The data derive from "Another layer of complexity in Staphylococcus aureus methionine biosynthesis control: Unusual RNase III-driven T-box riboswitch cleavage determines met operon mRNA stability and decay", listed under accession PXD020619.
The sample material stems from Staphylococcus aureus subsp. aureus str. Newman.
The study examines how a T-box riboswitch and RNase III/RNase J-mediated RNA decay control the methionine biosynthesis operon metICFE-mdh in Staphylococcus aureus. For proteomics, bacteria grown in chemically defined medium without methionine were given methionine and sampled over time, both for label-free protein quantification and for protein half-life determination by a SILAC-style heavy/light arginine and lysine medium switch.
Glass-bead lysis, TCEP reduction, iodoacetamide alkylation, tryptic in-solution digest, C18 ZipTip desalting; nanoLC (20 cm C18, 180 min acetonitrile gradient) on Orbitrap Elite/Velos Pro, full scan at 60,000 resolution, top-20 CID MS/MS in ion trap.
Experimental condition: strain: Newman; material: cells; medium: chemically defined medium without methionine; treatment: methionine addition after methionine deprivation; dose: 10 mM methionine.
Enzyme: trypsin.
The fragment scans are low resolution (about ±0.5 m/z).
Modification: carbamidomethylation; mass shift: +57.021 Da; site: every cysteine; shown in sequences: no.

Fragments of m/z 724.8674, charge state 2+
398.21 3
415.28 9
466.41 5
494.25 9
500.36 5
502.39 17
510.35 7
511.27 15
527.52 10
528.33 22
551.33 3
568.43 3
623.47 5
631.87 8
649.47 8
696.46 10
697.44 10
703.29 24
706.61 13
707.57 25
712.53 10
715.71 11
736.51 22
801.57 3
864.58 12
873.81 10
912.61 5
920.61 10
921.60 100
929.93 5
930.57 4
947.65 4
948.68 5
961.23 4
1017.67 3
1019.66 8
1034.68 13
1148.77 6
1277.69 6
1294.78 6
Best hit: ADNNLGQSFSFIK(+8) (0.99)
Formula: C58[13C]6H97N15[15N]2O21
Monoisotopic mass: 1447.7187 Da
Precursor mass error: +1.1 ppm
Intensity explained: 64%
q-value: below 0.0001
Annotation:
m/z 398.21: b4-17
m/z 415.28: b4 or y3
m/z 500.36: a5
m/z 502.39: y4
m/z 510.35: b5-18
m/z 511.27: b5-17
m/z 528.33: b5
m/z 568.43: b6-17
m/z 631.87: y11^2
m/z 649.47: y5
m/z 696.46: b7-17
m/z 715.71: prec-18^2
m/z 736.51: y6
m/z 864.58: y7
m/z 921.60: y8
m/z 930.57: b9-17
m/z 947.65: b9
m/z 1017.67: y9-17
m/z 1034.68: y9
m/z 1148.77: y10
m/z 1277.69: b12-17
m/z 1294.78: b12